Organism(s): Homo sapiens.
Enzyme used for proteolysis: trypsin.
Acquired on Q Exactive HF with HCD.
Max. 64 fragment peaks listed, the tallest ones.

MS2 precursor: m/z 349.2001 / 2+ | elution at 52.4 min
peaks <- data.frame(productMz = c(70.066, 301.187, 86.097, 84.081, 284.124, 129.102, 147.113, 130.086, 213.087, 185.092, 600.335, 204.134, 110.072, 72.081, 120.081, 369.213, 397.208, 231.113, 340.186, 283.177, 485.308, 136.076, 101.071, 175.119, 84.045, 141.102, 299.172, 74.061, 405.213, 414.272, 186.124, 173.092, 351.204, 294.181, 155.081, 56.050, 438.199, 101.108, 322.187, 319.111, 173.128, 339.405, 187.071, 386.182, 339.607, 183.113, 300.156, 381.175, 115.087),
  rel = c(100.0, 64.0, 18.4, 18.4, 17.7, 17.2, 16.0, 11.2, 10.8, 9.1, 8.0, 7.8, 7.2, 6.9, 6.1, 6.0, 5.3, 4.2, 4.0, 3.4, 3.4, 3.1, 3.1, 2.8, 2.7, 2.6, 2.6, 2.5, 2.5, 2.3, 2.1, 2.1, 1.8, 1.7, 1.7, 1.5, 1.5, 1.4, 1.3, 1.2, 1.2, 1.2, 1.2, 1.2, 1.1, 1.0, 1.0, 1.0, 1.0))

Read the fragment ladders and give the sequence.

With a charge of 2+, the precursor at m/z 349.2001 amounts to 696.386 Da as a neutral molecule.

Series: y; read from: C-terminus; start: water plus a proton (19.018):
y1 147.113: +128.095 = K
y2 204.134: +57.021 = G
y3 301.187: +97.053 = P
y4 414.272: +113.085 = L/I
y5 485.308: +71.036 = A
y6 600.335: +115.027 = D
Subtracting the last y ion from MH+: 97.06 = P

b series, N-terminal residue first, counted from a proton (1.007):
b2 213.087: +212.080 = a gap (could be D + P, in either order)
b3 284.124: +71.037 = A
b4 397.208: +113.084 = L/I
The last b ion falls 282.17 short of MH+ minus water, which corresponds to an unresolved gap

PDAIPGK is the matched peptide, and its calculated mass is 696.381 Da. These steps cannot tell L from I.

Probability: 99%
Fragment matches:
mz,ion
70.066,imm P
84.081,imm K-NH3
86.097,imm L/I
101.108,imm K
129.102,y1-H2O
130.086,y1-NH3
147.113,y1
155.081,internal-PG
185.092,a2
186.124,y2-H2O
187.071,internal-DA
204.134,y2
213.087,b2
283.177,y3-H2O
284.124,b3
300.156,internal-DAI
301.187,y3
369.213,a4
397.208,b4
414.272,y4
485.308,y5
600.335,y6